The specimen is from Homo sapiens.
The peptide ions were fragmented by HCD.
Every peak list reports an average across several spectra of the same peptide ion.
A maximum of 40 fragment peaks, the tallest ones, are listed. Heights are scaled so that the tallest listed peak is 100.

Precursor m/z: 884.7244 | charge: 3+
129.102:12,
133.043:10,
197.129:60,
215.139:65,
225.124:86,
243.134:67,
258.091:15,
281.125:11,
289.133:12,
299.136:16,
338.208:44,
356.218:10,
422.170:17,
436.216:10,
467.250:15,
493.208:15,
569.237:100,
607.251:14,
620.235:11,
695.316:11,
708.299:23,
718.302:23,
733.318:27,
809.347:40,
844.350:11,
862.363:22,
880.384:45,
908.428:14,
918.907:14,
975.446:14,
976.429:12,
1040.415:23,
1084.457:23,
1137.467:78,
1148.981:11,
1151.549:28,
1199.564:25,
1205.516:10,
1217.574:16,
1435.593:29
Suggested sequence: (ac)-SLLESEDC(cam)KLPSNPC(cam)ATTNAC(cam)DK [99%]
Modified residues: acetylation on the N-terminus, carbamidomethylation on C8, carbamidomethylation on C15 and carbamidomethylation on C21
Formula: C106H174N30O43S3
Monoisotopic mass: 2651.1513 Da
Source protein: Keratin, type I cuticular Ha3-I (KRT33A, O76009)
Taxon: Homo sapiens
Order not shown by the fragments: S1-L2, S5-D7, C8-L10, P11-N13, C21-K23
Fragment assignments:
129.102:12 = y1-H2O,
133.043:10 = imm. C(cam),
197.129:60 = n/a,
215.139:65 = a2,
225.124:86 = b2-H2O,
243.134:67 = b2,
258.091:15 = int. PC(cam),
281.125:11 = int. PSN-H2O,
289.133:12 = int. C(cam)K,
299.136:16 = int. PSN,
338.208:44 = b3-H2O,
356.218:10 = b3,
422.170:17 = y3,
436.216:10 = n/a,
467.250:15 = b4-H2O,
493.208:15 = y4,
569.237:100 = y10^2,
607.251:14 = y5,
620.235:11 = n/a,
695.316:11 = n/a,
708.299:23 = y6,
718.302:23 = y13^2,
733.318:27 = n/a,
809.347:40 = y7,
844.350:11 = n/a,
862.363:22 = n/a,
880.384:45 = y8,
908.428:14 = n/a,
918.907:14 = y16^2,
975.446:14 = n/a,
976.429:12 = n/a,
1040.415:23 = y9,
1084.457:23 = y19^2,
1137.467:78 = y10,
1148.981:11 = y20^2,
1151.549:28 = n/a,
1199.564:25 = b10-H2O,
1205.516:10 = y21^2,
1217.574:16 = b10,
1435.593:29 = y13